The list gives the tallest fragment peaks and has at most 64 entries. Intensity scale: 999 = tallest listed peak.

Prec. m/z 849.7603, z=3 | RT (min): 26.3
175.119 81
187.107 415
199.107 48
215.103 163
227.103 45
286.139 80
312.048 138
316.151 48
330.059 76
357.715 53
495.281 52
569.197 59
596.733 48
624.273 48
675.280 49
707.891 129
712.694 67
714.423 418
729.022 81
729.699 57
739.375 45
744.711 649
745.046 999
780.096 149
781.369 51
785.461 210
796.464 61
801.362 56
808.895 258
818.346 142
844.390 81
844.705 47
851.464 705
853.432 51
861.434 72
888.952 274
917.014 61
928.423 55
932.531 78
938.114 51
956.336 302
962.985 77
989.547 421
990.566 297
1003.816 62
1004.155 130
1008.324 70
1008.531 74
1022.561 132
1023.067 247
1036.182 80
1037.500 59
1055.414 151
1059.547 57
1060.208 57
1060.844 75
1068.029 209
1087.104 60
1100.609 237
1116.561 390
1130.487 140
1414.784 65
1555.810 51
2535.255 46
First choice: SVEPPNFGSMSPTNIGFAPVRSQK
Assignment confidence: 90%
Modified residues: none | Elemental formula: C112H175N31O35S | Matched intensity: 46% | Bond coverage: 9 of 23 | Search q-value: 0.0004 | Taxon: Caulobacter vibrioides | Precursor neutral mass: 2546.259 Da | Order not fixed by the main ion series: S1-V2, P5-F7, G8-S11, P12-I15, P19-K24
Interpreted peaks: y6 714.423; y6²⁺ 357.715; y7 785.461; y8 932.531; y9 989.547; y9²⁺ 495.281; y13 1414.784; y13²⁺ 707.891; y17²⁺ 888.952; y20²⁺ 1068.029; y21²⁺ 1116.561; y21³⁺ 744.711; b2 187.107; b3 316.151; internal-SPT 286.139; y21³⁺ isotope 745.046

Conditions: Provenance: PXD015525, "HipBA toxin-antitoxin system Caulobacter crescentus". Taxon: Caulobacter vibrioides NA1000. The sample: strain: NA1000; material: cells; genotype: wild type; time: exponential phase; medium: PYE; extract: SCX fraction, IMAC phosphopeptide enrichment. Digested with trypsin. Fragment spectra were generated by HCD and measured on Q Exactive.